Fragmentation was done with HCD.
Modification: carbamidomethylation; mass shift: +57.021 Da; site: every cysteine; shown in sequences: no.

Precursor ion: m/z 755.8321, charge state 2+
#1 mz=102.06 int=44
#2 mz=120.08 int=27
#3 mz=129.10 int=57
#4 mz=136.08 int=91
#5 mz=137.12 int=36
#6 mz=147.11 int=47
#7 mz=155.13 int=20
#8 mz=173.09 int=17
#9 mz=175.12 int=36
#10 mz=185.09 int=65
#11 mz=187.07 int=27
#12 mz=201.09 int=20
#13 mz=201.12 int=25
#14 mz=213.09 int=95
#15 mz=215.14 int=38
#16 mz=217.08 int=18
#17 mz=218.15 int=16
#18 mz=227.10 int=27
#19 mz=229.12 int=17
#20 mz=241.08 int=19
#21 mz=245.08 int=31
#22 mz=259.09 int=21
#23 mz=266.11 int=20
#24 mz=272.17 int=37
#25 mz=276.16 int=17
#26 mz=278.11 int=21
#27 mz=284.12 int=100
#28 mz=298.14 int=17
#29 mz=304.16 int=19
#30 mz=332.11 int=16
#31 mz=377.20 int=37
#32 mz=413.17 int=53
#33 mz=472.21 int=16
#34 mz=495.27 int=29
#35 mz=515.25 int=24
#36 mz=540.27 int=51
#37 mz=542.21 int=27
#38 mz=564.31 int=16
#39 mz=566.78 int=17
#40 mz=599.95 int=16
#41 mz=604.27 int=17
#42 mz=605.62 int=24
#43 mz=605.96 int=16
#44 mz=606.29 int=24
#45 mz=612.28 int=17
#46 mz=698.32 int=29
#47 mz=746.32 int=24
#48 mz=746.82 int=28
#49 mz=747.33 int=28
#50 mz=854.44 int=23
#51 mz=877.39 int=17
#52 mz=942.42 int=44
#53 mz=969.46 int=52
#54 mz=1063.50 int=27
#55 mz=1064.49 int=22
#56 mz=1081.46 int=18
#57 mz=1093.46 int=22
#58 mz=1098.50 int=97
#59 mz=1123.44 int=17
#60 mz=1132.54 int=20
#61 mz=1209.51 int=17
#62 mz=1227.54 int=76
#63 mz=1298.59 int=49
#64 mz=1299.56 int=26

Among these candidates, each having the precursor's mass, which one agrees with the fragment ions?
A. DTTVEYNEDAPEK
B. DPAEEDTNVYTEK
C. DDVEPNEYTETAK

B. Matched b and y ion counts: 4 for A, 14 for B and 3 for C.

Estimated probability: 99%
Interpreted peaks: 102.06 imm E, 129.10 y1-H2O, 136.08 imm Y, 147.11 y1, 173.09 int(AE-CO), 185.09 a2, 201.09 int(AE), 213.09 b2, 217.08 int(DT), 245.08 int(ED), 259.09 int(EE), 266.11 b3-H2O, 276.16 y2, 284.12 b3, 298.14 int(PAE), 377.20 y3, 413.17 b4, 540.27 y4, 542.21 b5, 698.32 y12^2, 746.82 p-H2O^2, 747.33 p-NH3^2, 854.44 y7, 969.46 y8, 1081.46 y9-NH3, 1098.50 y9, 1227.54 y10, 1298.59 y11